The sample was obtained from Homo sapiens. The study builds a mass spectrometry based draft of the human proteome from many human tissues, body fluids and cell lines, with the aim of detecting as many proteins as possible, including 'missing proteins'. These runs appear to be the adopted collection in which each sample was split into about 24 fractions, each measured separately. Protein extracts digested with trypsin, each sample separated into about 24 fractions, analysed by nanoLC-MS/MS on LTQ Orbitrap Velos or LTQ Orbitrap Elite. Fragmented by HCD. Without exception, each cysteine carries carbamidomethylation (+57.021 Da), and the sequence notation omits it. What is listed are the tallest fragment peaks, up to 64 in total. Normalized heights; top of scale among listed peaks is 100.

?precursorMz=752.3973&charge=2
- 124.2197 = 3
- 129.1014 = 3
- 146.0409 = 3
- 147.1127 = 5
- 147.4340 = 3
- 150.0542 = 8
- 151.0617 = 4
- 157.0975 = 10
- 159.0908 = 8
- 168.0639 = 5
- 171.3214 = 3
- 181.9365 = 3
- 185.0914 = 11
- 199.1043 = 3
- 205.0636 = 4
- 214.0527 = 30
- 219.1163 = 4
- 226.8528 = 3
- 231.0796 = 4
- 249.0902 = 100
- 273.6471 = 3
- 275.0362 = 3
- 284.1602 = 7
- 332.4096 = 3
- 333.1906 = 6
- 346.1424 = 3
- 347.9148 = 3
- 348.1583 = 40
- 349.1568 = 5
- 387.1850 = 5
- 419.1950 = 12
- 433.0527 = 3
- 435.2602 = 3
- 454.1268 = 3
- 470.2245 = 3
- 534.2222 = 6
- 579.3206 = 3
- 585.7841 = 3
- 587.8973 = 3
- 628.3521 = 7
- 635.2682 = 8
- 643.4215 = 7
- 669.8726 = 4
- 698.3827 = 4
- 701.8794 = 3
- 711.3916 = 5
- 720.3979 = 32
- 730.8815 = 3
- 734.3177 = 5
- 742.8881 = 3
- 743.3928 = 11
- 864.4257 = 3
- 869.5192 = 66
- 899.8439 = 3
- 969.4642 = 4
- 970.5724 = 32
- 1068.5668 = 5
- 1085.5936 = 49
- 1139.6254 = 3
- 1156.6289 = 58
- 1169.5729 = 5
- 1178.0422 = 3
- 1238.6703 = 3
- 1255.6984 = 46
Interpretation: TM[Oxidation]VADTPENLRLK
How sure: 0.99
Mods: oxidation on M2; Elemental formula: C63H110N18O22S; Precursor error: +2.5 ppm; Share of listed intensity explained: 74%; Protein's organism: Homo sapiens; Residues whose order the peaks leave open: T1-M2, P7-E8, N9-L12
Fragment ions:
- y1-H2O+, 129.1014
- y1+, 147.1127
- b2-CH4SO+, 185.0914
- b2-H2O+, 231.0796
- b2+, 249.0902
- b3-CH4SO+, 284.1602
- b3+, 348.1583
- internal-VADT, 387.1850
- b4+, 419.1950
- y7++, 435.2602
- b5-CH4SO+, 470.2245
- b5+, 534.2222
- y11++, 628.3521
- b6+, 635.2682
- y5+, 643.4215
- p-CH4SO++, 720.3979
- p-H2O++, 743.3928
- y7+, 869.5192
- y8+, 970.5724
- y9-NH3+, 1068.5668
- y9+, 1085.5936
- y10+, 1156.6289
- y11-NH3+, 1238.6703
- y11+, 1255.6984